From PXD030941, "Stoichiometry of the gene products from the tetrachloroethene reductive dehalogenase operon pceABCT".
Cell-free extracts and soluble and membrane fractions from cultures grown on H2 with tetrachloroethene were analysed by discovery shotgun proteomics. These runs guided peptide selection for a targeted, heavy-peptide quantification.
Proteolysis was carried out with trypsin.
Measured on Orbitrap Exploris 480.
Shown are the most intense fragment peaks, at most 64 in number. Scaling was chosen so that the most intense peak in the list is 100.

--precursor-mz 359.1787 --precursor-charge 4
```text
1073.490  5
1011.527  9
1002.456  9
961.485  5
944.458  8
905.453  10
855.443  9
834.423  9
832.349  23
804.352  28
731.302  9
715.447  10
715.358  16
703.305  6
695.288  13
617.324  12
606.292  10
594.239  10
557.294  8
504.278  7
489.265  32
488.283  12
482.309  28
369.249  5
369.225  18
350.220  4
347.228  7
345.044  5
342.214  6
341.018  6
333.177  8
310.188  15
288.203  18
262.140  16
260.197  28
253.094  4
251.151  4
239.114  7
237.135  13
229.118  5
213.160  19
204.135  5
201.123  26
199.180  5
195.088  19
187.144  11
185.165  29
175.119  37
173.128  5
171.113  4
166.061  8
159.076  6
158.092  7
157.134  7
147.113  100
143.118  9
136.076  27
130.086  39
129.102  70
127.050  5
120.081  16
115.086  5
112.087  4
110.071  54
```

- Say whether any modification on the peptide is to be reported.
  No modification to report.

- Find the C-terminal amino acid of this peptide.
  The residue is lysine (K).

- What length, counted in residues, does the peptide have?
  The peptide has 13 residues.

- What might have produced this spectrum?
    THGHFDHIGAVDK | 99%

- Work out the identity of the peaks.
  y1 147.113
y2 262.140
y5 489.265
b2 239.114
b6 695.288
b7 832.349
b9 1002.456
b10 1073.490
y1-H2O 129.102
y1-NH3 130.086
a7 804.352
imm. H 110.071
imm. F 120.081

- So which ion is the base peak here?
  Ion y1 is the peak at m/z 147.113: the last residue (K), charge 1+.

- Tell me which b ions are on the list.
  b2, b6, b7, b9 and b10.

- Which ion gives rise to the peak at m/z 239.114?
  mz=239.114; ion=b2; description=the first 2 residues (TH), charge 1+